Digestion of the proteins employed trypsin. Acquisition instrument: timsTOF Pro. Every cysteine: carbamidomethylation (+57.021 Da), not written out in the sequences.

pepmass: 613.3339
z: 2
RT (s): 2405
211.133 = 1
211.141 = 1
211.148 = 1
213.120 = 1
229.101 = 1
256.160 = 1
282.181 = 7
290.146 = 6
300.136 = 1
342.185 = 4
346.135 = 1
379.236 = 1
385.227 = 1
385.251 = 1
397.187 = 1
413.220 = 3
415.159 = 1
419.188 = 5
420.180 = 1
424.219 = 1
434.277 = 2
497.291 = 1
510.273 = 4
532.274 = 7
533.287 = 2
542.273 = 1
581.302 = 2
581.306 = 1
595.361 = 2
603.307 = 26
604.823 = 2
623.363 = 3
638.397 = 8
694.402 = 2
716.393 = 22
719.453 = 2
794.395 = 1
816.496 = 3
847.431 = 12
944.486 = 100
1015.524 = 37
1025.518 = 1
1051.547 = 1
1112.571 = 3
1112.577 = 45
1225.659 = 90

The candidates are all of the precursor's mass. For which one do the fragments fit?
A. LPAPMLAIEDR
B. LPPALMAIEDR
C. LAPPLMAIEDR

Answer: A, LPAPMLAIEDR. Per candidate, the matched b and y ions number 17 for A, 13 for B and 13 for C.

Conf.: 99%
Assignments:
y2	290.146
y3	419.188
y4	532.274
y5	603.307
y6	716.393
y7	847.431
y7++	424.219
y8	944.486
y9	1015.524
y10	1112.577
b2	211.141
b3	282.181
b4	379.236
b5	510.273
b6	623.363
b7	694.402
b10	1051.547
a6	595.361
precursor-NH3++	604.823
precursor	1225.659
int PM	229.101
int APM	300.136
int PML	342.185
int PAPM	397.187
int APML	413.220